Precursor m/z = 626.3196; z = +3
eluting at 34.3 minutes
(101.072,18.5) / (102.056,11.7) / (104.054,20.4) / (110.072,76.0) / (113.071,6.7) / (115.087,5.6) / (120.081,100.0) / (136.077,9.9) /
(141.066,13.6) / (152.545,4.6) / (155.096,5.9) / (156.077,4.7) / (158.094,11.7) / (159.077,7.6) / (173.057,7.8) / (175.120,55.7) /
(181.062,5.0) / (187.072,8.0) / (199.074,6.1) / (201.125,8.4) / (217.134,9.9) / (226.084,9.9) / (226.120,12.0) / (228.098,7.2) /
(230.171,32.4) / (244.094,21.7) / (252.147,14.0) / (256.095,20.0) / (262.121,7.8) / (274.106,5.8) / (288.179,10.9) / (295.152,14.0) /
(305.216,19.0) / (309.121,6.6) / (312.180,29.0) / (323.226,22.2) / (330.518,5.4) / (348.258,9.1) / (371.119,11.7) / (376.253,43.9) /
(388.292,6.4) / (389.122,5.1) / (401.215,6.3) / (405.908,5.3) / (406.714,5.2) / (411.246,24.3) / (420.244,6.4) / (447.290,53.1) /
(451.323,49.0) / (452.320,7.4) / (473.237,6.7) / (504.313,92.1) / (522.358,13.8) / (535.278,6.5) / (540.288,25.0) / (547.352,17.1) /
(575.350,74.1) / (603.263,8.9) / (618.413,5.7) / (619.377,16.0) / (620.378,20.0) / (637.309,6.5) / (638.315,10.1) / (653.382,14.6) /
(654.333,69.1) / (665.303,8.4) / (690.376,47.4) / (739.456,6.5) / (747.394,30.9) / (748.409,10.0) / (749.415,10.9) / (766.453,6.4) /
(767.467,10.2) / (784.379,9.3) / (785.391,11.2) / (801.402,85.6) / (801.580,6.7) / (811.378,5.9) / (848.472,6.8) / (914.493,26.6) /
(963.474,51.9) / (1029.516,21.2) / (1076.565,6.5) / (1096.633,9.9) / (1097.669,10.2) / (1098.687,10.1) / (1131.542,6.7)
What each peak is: 175.120 [y1 +R], 312.180 [y2 +H], 411.246 [y3 +V], 540.288 [y4 +E], 654.333 [y5 +N], 801.402 [y6 +F], 914.493 [y7 +L], 1029.516 [y8 +D], 376.253 [b1 +(tmtpro)-A], 447.290 [b2 +A], 504.313 [b3 +G], 575.350 [b4 +A], 690.376 [b5 +D], 747.394 [b6 +G], 963.474 [b8 +TD], 1076.565 [b9 +L], 158.094 [y1-NH3], 295.152 [y2-NH3], 637.309 [y5-NH3], 784.379 [y6-NH3], 348.258 [a1], 547.352 [a4], 141.066 [int(GT-H2O)], 159.077 [int(GT)], 173.057 [int(DG)], 187.072 [int(AD)], 226.084 [int(NE-H2O)], 244.094 [int(NE)], 256.095 [int(DGT-H2O)], 262.121 [int(FN)], 274.106 [int(DGT)], 102.056 [imm E], 110.072 [imm H], 120.081 [imm F], 305.216 [whole tag]
Interpretation: (tmtpro)-AAGADGTDLFNEVHR
Assignment confidence: 90%
Alternatives: n/a
PTMs: a TMTpro tag on the N-terminus
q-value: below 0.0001
Protein match: Cytochrome b5 reductase 4 (Cyb5r4, Q3TDX8)
Position in protein: 99-113
Measured neutral mass: 1875.937 Da
Residues the ladder does not order: none

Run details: The sample originates from Mus musculus. The protease used was trypsin. Acquired on Orbitrap Fusion Lumos.